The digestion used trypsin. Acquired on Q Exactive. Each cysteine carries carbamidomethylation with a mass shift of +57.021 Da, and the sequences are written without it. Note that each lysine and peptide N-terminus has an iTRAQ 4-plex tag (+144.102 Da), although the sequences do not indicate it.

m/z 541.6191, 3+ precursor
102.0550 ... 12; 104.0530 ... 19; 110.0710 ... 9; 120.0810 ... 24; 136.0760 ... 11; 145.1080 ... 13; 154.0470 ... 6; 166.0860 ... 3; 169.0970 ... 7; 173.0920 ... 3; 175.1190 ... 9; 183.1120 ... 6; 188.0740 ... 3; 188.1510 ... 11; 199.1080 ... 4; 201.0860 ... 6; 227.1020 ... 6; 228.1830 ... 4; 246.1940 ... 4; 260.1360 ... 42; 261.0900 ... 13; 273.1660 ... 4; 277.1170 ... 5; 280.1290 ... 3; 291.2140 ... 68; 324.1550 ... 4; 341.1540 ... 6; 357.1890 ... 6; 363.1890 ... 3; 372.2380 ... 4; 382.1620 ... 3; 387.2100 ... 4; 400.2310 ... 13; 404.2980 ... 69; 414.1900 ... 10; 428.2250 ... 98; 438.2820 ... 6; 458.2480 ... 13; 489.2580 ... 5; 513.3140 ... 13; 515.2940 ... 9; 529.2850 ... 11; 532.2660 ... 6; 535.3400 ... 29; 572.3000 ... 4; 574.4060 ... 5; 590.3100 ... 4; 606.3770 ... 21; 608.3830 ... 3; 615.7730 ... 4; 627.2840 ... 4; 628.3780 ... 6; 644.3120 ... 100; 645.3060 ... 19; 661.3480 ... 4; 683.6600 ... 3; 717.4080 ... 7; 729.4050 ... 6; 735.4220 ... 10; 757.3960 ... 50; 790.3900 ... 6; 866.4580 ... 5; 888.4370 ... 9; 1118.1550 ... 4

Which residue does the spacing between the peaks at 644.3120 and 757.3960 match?
The gap is 113.0840, which matches leucine or isoleucine (L/I), residue mass 113.0841.

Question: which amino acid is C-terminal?
K = lysine.

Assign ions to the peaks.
[(291.2140, "y1 +K"), (404.2980, "y2 +L"), (535.3400, "y3 +M"), (606.3770, "y4 +A"), (735.4220, "y5 +E"), (866.4580, "y6 +M"), (273.1660, "b1 +Q"), (387.2100, "b2 +N"), (458.2480, "b3 +A"), (529.2850, "b4 +A"), (644.3120, "b5 +D"), (757.3960, "b6 +I"), (888.4370, "b7 +M"), (717.4080, "y5-H2O"), (627.2840, "b5-NH3"), (729.4050, "a6"), (173.0920, "int(EA-CO)"), (201.0860, "int(EA)"), (261.0900, "int(ME)"), (102.0550, "Imm-E"), (104.0530, "Imm-M"), (145.1080, "tag ion")]

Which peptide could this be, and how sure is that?
QNAADIMEAMLK
Assignment confidence: very strong, 99%
Competing matches: none found

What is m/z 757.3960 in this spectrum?
At m/z 757.3960: b6, corresponding to the first 6 residues (QNAADI), charge 1+.

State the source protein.
A-kinase anchor protein 4 (Akap4, Q60662), residues 416 to 427; the same sequence is also encoded elsewhere (other genes: 1).